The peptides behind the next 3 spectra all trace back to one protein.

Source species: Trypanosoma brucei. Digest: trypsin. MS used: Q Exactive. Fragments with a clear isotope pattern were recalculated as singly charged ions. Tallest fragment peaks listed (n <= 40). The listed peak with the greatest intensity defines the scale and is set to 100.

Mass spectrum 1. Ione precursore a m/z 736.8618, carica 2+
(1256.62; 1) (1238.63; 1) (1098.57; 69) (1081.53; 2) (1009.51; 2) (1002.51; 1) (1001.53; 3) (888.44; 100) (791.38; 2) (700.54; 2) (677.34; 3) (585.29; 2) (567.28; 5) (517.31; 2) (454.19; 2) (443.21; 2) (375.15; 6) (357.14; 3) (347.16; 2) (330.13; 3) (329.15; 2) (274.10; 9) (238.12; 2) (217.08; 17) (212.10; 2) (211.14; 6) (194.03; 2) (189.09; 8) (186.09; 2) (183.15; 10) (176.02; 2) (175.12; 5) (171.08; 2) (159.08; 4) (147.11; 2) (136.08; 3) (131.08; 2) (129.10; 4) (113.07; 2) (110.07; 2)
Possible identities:
#1 SEGTPLPNC(cam)GTALR - 99%
Matched peaks: y1 (175.12) | y5 (517.31) | y6 (677.34) | y7 (791.38) | y8 (888.44) | y9 (1001.53) | y10 (1098.57) | b2 (217.08) | b3 (274.10) | b4 (375.15) | b6 (585.29) | y10-NH3 (1081.53) | y12-H2O (1238.63) | b4-H2O (357.14) | b5-H2O (454.19) | b6-H2O (567.28) | a2 (189.09) | a4 (347.16) | int GT-CO (131.08) | int GT (159.08) | int PL-CO (183.15) | int PL (211.14) | int PN (212.10)

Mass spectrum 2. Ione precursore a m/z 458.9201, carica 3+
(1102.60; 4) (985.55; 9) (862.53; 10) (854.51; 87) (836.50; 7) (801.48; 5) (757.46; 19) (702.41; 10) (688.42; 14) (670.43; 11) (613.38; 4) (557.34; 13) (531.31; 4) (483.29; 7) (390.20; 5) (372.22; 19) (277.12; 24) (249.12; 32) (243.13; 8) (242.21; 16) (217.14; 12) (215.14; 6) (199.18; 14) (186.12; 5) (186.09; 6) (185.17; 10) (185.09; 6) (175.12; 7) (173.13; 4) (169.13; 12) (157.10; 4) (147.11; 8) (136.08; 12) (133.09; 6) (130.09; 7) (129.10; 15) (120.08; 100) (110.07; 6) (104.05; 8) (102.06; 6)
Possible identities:
#1 FELMPSLGKPAGK - 99%
Matched peaks: y1 (147.11) | y4 (372.22) | y6 (557.34) | y7 (670.43) | y8 (757.46) | y9 (854.51) | y10 (985.55) | b2 (277.12) | b3 (390.20) | y1-H2O (129.10) | y1-NH3 (130.09) | y2-H2O (186.12) | y5-NH3 (483.29) | y9-H2O (836.50) | a2 (249.12) | int PS-CO (157.10) | int PS (185.09) | int EL-CO (215.14) | int EL (243.13) | immonium E (102.06) | immonium M (104.05) | immonium F (120.08)

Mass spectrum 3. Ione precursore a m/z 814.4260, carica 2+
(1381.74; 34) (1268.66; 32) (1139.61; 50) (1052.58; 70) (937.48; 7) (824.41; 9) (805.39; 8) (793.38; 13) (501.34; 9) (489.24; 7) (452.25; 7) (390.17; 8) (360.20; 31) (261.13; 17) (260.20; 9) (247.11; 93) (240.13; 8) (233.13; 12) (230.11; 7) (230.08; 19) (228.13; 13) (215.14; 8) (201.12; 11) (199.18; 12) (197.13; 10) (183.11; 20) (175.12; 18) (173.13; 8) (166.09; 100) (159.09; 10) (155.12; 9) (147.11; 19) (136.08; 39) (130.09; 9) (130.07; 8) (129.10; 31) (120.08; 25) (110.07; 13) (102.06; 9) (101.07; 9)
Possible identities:
#1 VM(ox)LESPYYQQLIK - 99%
Matched peaks: y1 (147.11) | y2 (260.20) | y4 (501.34) | y8 (1052.58) | y9 (1139.61) | y10 (1268.66) | y11 (1381.74) | b2 (247.11) | b3 (360.20) | b4 (489.24) | y1-H2O (129.10) | y1-NH3 (130.09) | b2-CH4SO (183.11) | int M(ox)L-CO (233.13) | int M(ox)L (261.13) | int M(ox)LE (390.17) | immonium Q (101.07) | immonium E (102.06) | immonium Y (136.08)

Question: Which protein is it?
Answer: Protein kinase, putative (Tb10.70.4100, Q38BR3).

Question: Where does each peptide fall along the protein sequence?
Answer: SEGTPLPNCGTALR (152-165), FELMPSLGKPAGK (430-442), VMLESPYYQQLIK (697-709).

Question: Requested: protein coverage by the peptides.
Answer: 40 of 891 residues, which is 4%.